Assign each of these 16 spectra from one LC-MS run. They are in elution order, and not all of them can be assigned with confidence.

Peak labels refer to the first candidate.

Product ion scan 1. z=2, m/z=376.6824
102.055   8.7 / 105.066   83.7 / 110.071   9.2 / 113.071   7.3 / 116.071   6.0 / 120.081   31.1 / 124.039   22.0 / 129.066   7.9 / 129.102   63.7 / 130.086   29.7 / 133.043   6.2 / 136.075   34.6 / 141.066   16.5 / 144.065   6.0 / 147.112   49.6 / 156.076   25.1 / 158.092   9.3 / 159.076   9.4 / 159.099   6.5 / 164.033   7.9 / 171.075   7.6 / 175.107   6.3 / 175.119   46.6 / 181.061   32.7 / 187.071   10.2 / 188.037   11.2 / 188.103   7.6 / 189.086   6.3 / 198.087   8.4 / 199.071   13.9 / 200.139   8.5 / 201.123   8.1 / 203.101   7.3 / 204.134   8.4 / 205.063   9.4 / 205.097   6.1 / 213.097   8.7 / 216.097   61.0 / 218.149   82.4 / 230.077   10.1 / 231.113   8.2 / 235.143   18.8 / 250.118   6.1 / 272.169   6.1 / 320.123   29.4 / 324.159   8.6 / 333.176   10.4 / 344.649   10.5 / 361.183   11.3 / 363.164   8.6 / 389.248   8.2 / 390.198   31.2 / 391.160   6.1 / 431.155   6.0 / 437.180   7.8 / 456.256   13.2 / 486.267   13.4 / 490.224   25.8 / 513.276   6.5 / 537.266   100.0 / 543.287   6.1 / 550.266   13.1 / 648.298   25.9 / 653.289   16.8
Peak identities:
147.112	y1 +K
218.149	y2 +A
333.176	y3 +D
390.198	y4 +G
537.266	y5 +F
216.097	b2 +SQ
363.164	b3 +F
129.102	y1-H2O
130.086	y1-NH3
200.139	y2-H2O
201.123	y2-NH3
648.298	y6-NH3
324.159	y6-H2O++
198.087	b2-H2O
199.071	b2-NH3
188.103	a2
320.123	internal FGD
391.160	internal FGDA
120.081	immonium F
Sequences that fit:
* SQFGDAK, high, 85%
* another sequence or form, very low, 15%
Formula: C32H49N9O12
Mass error: +0.2 ppm

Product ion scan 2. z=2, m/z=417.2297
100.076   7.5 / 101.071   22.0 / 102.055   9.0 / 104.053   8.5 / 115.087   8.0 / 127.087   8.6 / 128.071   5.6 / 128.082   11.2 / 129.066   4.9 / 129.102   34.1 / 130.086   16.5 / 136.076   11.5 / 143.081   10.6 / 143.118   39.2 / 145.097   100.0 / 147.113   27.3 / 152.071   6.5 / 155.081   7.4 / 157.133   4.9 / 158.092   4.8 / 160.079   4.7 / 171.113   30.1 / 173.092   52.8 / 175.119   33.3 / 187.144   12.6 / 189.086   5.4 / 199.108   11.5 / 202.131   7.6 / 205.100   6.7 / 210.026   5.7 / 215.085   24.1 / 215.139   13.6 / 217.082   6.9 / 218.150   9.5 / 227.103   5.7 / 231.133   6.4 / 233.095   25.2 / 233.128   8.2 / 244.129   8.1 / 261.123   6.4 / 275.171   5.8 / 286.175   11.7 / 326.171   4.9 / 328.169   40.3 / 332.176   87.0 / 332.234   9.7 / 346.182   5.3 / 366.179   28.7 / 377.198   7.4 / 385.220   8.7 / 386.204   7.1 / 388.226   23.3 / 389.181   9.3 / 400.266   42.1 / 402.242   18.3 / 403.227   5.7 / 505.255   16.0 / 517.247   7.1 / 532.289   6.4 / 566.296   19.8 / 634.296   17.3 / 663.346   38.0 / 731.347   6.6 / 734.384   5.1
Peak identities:
147.113	y1 +K
275.171	y2 +Q
403.227	y3 +Q
566.296	y4 +Y
663.346	y5 +P
332.176	y5++
734.384	y6 +A
171.113	b2 +VA
129.102	y1-H2O
130.086	y1-NH3
385.220	y3-H2O
386.204	y3-NH3
143.118	a2
389.181	internal PYQ
101.071	immonium Q
136.076	immonium Y
Sequences that fit:
* VAPYQQK, high, 95%
Formula: C38H60N10O11
Mass error: +0.7 ppm
Probable co-eluting peptide: TPEQAMR/2 at m/z 416.70, with y1 175.119, b2 199.108, y3 377.198, y4 505.255, y5 634.296, y6 731.347

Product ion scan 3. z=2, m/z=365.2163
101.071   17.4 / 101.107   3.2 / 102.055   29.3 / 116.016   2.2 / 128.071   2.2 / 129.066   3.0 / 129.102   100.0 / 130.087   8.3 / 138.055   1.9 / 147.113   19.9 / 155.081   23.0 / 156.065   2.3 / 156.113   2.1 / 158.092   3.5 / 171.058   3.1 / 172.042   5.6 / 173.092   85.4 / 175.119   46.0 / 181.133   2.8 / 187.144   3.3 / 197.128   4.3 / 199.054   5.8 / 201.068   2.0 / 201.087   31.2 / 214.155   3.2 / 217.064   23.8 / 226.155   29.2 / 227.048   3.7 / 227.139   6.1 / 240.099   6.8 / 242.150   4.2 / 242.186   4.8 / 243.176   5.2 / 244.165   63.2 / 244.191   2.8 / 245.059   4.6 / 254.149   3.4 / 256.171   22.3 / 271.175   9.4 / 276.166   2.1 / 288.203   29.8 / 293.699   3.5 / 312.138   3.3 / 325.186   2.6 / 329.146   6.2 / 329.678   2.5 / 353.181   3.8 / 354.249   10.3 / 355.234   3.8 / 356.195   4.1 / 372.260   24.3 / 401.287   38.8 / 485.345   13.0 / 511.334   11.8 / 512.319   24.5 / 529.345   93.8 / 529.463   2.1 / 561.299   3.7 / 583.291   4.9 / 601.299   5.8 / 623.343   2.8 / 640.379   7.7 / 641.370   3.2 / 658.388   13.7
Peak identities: none made
Sequences that fit: no reliable match

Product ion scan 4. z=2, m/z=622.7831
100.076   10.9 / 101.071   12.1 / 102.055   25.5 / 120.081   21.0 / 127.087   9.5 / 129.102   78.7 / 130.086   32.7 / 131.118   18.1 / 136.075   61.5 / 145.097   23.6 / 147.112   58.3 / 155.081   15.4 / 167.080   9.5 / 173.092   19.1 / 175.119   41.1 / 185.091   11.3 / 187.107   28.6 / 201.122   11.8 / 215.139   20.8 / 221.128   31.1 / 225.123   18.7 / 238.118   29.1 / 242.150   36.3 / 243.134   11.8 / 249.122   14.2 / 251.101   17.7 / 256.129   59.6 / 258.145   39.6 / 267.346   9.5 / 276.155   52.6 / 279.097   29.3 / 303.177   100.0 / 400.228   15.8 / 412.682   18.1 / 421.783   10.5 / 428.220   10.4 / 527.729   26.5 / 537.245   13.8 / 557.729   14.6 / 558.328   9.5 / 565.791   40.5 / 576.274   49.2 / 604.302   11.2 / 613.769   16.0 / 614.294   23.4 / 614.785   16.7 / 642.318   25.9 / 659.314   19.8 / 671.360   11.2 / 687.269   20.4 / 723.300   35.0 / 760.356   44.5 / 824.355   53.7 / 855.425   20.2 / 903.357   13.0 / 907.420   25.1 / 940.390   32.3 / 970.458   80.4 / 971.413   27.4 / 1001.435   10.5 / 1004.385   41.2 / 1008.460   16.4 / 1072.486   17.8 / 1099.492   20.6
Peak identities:
175.119	y1 +R
303.177	y2 +Q
576.274	y5 +GTD
723.300	y6 +M[+15.9949]
824.355	y7 +T
412.682	y7++
971.413	y8 +F
173.092	b2 +AT
659.314	y6-CH4SO
760.356	y7-CH4SO
907.420	y8-CH4SO
527.729	y9-H2O++
155.081	b2-H2O
256.129	b3-H2O
145.097	a2
613.769	precursor-H2O++
101.071	immonium Q
120.081	immonium F
Sequences that fit:
* ATTFTM[+15.9949]GTDQR, high, 95%
Formula: C50H81N15O20S
Mass error: +1.1 ppm

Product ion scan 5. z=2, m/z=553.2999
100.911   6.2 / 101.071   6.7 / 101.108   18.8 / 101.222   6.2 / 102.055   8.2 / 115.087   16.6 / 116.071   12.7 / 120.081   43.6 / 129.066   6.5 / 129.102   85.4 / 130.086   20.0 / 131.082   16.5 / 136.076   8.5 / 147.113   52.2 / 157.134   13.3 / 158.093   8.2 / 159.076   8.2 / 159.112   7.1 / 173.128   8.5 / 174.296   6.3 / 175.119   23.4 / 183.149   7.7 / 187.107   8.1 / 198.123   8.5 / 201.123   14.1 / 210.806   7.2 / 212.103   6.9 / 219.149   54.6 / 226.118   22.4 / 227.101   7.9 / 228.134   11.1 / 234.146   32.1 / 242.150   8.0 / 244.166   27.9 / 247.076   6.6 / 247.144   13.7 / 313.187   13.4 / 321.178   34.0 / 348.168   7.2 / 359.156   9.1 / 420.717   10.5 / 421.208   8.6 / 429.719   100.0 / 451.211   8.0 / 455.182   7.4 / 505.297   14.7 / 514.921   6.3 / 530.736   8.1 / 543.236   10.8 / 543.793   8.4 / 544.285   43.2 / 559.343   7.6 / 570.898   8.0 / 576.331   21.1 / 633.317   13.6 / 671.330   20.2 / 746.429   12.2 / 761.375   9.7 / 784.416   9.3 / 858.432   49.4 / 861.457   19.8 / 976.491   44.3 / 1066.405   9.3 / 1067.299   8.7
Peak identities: none made
Sequences that fit: no confident match

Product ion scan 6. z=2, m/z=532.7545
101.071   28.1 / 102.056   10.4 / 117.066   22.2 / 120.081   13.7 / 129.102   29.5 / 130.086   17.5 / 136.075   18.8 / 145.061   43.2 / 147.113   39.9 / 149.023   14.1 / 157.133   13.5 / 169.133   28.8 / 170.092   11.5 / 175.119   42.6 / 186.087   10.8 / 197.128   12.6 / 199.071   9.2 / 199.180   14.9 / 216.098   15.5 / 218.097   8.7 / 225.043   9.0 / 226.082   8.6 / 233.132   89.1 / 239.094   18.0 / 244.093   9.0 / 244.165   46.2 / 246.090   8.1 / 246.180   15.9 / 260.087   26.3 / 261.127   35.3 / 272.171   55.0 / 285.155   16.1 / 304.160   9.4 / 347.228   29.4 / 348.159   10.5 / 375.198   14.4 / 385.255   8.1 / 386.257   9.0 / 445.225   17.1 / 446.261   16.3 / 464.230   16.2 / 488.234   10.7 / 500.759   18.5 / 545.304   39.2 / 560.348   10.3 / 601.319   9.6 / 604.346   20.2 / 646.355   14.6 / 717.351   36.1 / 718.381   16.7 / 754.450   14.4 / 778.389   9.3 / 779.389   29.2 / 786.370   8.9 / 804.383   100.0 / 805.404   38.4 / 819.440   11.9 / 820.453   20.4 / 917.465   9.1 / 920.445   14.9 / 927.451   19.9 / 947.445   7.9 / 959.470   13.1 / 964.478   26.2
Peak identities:
147.113	y1 +K
246.180	y2 +V
347.228	y3 +T
604.346	y5 +AW
718.381	y6 +N
920.445	y8 +DS
145.061	b2 +SG
260.087	b3 +D
129.102	y1-H2O
130.086	y1-NH3
117.066	a2
Sequences that fit:
* SGDSNAWTVK, high, 95%
Formula: C45H69N13O17
Mass error: +0.9 ppm
Probable co-eluting peptide: M[+15.9949]LSGDGLAER/2 at m/z 532.76, with y1 175.119, b2 261.127, y2 304.160, b3 348.159, y3 375.198, y5 545.304, y7 717.351, y8 804.383, y9 917.465

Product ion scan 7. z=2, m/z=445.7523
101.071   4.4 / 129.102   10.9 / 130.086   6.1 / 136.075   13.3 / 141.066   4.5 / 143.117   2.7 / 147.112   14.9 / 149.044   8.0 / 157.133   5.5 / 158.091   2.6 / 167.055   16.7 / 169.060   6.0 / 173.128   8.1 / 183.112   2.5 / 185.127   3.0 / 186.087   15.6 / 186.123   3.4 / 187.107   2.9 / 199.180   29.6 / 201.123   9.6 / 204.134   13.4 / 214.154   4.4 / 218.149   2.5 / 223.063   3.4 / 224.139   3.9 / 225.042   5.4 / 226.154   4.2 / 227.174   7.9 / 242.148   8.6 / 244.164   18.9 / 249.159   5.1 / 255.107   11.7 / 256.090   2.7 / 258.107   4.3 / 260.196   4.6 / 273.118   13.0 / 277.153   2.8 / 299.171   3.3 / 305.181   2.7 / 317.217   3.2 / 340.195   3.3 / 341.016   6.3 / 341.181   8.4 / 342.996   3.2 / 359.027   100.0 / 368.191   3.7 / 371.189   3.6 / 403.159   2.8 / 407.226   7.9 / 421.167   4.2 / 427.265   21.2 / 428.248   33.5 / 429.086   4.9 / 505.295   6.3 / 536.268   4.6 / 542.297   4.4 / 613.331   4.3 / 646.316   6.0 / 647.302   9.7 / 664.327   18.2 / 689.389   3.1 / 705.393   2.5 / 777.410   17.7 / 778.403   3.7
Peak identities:
147.112	y1 +K
244.164	y2 +P
407.226	y3 +Y
536.268	y4 +E
664.327	y5 +Q
777.410	y6 +L
227.174	b2 +IL
129.102	y1-H2O
130.086	y1-NH3
226.154	y2-H2O
646.316	y5-H2O
647.302	y5-NH3
199.180	a2
371.189	internal LQE
403.159	internal QEY-H2O
421.167	internal QEY
101.071	immonium Q
136.075	immonium Y
Sequences that fit:
* ILQEYPK, very high, 98%
Formula: C42H67N9O12
Mass error: -1.0 ppm

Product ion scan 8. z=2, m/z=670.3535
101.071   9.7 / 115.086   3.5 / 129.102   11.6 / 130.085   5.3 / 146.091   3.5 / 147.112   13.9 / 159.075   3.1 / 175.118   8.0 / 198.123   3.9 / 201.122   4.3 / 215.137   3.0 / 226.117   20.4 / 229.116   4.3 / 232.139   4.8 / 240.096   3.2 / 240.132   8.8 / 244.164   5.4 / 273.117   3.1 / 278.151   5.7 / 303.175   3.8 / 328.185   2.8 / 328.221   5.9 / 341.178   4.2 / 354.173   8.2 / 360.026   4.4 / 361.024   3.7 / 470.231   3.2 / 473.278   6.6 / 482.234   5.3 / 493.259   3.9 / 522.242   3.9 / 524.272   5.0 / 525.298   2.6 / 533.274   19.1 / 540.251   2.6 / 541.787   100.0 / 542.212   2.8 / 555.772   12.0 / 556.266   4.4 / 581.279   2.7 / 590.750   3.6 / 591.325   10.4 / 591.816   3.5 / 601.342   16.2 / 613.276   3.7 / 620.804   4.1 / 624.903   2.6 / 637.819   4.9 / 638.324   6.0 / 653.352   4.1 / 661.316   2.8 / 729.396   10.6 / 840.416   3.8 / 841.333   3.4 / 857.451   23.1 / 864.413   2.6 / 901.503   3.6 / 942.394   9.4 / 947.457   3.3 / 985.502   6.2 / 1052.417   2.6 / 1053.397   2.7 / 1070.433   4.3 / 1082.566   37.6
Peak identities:
175.118	y1 +R
232.139	y2 +G
303.175	y3 +A
473.278	y5 +GL
601.342	y7 +GA
729.396	y8 +Q
857.451	y9 +Q
985.502	y10 +Q
493.259	y10++
1082.566	y11 +P
541.787	y11++
591.325	y12++ +V
159.075	b2 +AS
840.416	y9-NH3
533.274	y11-NH3++
240.132	b3-H2O
198.123	internal PQ-CO
226.117	internal PQ
354.173	internal PQQ
482.234	internal PQQQ
101.071	immonium Q
Sequences that fit:
* ASVPQQQGAGLAGR, high, 90%
Formula: C55H94N20O19
Mass error: -5.9 ppm

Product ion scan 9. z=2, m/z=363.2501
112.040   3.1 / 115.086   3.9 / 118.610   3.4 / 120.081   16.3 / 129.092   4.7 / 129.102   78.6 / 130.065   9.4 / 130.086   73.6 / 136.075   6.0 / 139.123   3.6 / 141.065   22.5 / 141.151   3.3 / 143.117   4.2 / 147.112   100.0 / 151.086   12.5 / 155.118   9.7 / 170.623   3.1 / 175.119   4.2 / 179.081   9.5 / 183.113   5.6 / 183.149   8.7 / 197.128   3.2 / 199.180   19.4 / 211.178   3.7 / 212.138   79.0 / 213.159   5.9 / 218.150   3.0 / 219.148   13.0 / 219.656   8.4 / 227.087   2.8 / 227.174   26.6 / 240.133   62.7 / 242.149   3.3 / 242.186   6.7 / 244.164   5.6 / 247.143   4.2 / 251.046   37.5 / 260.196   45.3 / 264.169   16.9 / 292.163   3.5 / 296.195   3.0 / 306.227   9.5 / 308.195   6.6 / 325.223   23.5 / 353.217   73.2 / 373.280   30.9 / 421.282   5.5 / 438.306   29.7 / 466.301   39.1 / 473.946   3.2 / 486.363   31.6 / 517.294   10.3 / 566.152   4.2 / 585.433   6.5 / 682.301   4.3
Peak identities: none made
Sequences that fit: unknown

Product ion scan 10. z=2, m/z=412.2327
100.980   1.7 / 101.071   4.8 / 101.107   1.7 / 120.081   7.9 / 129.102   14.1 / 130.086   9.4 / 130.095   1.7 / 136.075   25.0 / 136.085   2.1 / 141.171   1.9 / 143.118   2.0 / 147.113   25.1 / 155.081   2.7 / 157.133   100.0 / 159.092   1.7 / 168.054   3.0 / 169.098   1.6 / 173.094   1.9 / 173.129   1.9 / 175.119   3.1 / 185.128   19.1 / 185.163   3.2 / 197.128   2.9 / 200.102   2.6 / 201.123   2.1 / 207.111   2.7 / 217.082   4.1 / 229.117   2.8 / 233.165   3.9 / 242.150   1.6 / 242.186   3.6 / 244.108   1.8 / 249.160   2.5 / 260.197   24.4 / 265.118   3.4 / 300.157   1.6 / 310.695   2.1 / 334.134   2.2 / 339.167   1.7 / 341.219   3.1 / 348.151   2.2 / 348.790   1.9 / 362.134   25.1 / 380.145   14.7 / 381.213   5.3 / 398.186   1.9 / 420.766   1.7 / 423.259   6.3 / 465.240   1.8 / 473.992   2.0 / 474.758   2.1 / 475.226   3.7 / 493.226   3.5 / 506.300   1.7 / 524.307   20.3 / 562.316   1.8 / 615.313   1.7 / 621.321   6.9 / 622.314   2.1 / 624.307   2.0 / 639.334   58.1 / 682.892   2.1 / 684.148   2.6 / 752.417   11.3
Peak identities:
147.113	y1 +K
260.197	y2 +L
423.259	y3 +Y
524.307	y4 +T
639.334	y5 +D
752.417	y6 +L
185.128	b2 +AL
300.157	b3 +D
129.102	y1-H2O
130.086	y1-NH3
242.186	y2-H2O
506.300	y4-H2O
621.321	y5-H2O
157.133	a2
201.123	internal LD-CO
217.082	internal DT
229.117	internal LD
265.118	internal TY
362.134	internal DTY-H2O
380.145	internal DTY
493.226	internal LDTY
101.107	immonium K
136.075	immonium Y
Sequences that fit:
* ALDTYLK, high, 95%
Formula: C38H62N8O12
Mass error: +2.6 ppm

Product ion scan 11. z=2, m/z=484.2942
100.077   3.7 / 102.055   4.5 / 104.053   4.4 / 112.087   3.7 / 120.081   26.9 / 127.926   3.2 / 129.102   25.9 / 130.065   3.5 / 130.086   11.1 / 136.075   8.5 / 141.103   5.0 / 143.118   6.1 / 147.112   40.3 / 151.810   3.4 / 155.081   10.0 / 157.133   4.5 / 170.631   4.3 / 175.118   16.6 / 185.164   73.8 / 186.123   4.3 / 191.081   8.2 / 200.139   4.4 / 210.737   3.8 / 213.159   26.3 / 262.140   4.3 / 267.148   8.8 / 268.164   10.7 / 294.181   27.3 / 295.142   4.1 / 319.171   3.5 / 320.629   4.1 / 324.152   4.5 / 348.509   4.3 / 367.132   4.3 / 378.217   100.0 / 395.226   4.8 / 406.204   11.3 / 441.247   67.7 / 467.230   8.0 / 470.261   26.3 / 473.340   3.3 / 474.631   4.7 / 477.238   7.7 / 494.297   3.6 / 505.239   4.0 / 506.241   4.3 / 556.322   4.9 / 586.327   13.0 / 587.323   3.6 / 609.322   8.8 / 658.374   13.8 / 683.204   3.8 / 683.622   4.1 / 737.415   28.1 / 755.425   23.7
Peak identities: none made
Sequences that fit: no reliable match

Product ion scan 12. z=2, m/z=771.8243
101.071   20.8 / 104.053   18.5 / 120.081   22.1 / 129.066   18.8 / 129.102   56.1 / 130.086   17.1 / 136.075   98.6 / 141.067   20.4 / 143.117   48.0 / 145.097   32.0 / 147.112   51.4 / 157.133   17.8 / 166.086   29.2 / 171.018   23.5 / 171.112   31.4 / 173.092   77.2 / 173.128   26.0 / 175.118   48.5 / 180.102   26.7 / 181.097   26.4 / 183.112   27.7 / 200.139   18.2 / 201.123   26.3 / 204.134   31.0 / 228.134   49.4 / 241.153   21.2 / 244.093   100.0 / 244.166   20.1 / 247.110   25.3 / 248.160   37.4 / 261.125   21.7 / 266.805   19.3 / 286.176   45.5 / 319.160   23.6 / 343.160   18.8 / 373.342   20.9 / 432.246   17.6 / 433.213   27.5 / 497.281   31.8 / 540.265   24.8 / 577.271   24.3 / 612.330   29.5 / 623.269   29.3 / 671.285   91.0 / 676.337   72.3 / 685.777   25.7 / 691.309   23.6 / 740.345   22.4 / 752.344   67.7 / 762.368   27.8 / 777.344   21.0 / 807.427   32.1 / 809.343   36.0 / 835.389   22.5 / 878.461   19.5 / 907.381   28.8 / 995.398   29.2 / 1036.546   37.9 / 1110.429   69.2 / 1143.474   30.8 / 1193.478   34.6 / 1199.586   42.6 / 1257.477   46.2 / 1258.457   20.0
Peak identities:
147.112	y1 +K
623.269	y5
809.343	y6 +W
995.398	y8 +GE
1110.429	y9 +D
1257.477	y10 +M[+15.9949]
685.777	y11++ +I
173.092	b2 +TA
286.176	b3 +I
433.213	b4 +M[+15.9949]
129.102	y1-H2O
130.086	y1-NH3
1193.478	y10-CH4SO
145.097	a2
104.053	immonium M
Sequences that fit:
* TAIM[+15.9949]DGEWSEMEK, high, 90%
Formula: C64H99N15O25S2
Mass error: -2.4 ppm

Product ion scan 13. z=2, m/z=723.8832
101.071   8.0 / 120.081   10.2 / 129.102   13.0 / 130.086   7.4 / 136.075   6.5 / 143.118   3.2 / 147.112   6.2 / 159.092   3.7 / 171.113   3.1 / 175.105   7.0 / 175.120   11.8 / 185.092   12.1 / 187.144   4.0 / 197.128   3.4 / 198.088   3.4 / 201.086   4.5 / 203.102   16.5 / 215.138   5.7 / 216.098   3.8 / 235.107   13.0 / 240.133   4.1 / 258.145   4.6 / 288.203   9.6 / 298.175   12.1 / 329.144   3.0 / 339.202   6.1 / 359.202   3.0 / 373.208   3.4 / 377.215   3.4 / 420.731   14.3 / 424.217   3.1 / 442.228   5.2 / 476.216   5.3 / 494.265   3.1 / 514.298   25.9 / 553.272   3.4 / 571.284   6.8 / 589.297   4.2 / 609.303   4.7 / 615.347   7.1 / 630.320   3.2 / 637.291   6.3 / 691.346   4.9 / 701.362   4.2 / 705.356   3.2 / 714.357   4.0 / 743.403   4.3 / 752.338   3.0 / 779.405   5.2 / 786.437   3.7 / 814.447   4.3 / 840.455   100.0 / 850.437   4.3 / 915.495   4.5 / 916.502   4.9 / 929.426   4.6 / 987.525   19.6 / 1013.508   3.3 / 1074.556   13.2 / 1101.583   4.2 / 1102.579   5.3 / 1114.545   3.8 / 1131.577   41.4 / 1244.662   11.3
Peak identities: none made
Sequences that fit: none found

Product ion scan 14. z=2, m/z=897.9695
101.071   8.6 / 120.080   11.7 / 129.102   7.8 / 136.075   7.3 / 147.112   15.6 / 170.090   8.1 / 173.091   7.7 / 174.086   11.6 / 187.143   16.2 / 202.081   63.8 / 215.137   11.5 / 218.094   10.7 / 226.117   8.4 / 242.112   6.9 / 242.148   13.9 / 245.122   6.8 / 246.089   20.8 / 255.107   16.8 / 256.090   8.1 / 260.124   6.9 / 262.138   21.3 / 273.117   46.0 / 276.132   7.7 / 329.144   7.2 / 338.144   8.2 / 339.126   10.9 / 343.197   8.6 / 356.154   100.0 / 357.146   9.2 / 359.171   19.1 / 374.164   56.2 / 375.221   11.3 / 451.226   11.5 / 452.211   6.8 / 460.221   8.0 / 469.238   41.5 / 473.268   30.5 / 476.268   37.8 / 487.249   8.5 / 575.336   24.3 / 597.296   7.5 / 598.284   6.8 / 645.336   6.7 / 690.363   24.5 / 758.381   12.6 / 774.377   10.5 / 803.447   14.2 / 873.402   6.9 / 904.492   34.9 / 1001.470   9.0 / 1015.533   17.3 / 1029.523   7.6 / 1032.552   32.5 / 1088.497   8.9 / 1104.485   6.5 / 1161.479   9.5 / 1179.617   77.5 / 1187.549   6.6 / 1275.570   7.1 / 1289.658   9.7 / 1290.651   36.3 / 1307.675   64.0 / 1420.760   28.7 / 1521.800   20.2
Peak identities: none made
Sequences that fit: unknown
Several fragments fit a peptide of similar m/z: NSATIQFQTLDVTLDK/2 at m/z 897.47, with y1 147.112, b2 202.081, y2 262.138, b3 273.117, b4 374.164, y3 375.221, y4 476.268, b5 487.249, y5 575.336, y6 690.363, y7 803.447, y9 1032.552, y12 1420.760

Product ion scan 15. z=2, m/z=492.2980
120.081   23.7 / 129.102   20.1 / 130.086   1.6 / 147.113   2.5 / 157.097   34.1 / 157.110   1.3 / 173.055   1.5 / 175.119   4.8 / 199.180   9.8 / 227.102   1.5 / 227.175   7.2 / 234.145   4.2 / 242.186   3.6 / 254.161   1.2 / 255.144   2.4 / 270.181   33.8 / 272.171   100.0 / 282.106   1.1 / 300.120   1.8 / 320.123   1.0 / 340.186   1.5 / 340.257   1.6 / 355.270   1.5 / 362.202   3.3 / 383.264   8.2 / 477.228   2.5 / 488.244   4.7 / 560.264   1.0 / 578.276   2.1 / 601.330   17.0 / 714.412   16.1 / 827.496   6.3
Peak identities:
175.119	y1 +R
272.171	y2 +P
601.330	y5 +ELS
714.412	y6 +L
827.496	y7 +I
157.097	b2 +GV
270.181	b3 +I
383.264	b4 +L
254.161	y2-H2O
255.144	y2-NH3
129.102	a2
242.186	a3
355.270	a4
199.180	internal IL-CO
227.175	internal IL
Sequences that fit:
* GVILELSPR, very low, 35%
* GIVLELSPR, very low, 25%
* another sequence or form, low, 40%
The peaks leave doubt about the order of one residue pair.

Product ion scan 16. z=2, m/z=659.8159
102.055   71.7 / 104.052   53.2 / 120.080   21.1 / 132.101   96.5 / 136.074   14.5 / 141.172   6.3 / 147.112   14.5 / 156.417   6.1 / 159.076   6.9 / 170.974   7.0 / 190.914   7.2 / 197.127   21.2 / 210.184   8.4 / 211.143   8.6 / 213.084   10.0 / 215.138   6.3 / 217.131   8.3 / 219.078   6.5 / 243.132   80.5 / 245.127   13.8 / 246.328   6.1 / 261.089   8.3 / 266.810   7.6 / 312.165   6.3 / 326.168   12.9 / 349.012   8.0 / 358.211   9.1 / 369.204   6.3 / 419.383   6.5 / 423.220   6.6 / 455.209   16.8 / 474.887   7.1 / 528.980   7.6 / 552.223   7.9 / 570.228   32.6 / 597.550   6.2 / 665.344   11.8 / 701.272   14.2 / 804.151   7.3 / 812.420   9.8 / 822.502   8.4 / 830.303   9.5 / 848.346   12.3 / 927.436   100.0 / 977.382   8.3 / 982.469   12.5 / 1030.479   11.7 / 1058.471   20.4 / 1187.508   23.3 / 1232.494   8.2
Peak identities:
132.101	y1 +L
245.127	b2 +FP
358.211	b3 +L
812.420	b7
927.436	b8 +D
1058.471	b9 +M
1187.508	b10 +E
243.132	y2-H2O
217.131	a2
1030.479	a9
211.143	internal PL
213.084	internal PD
261.089	internal ME
326.168	internal LPD
423.220	internal PLPD
455.209	internal PDLE
665.344	internal PLPDLE
701.272	internal PDLEDM
102.055	immonium E
104.052	immonium M
120.080	immonium F
Sequences that fit:
* FPLPDLEDMEL, moderate, 80%
* another sequence or form, very low, 20%

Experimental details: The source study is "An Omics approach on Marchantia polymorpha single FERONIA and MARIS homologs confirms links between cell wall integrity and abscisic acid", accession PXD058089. The specimen is from Marchantia polymorpha. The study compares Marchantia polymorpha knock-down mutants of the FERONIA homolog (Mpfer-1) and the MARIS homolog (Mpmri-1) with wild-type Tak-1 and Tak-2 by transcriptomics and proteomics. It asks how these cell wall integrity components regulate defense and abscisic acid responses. Sample details: run type: fraction series; material: thallus with rhizoids; pooled conditions: Tak-1, Tak-2, Mpfer-1, Mpmri-1; extract: strong cation exchange fractionation; fraction: SCX fraction 5. Enzymatic digestion was performed using trypsin. Acquired on Q Exactive Plus with HCD.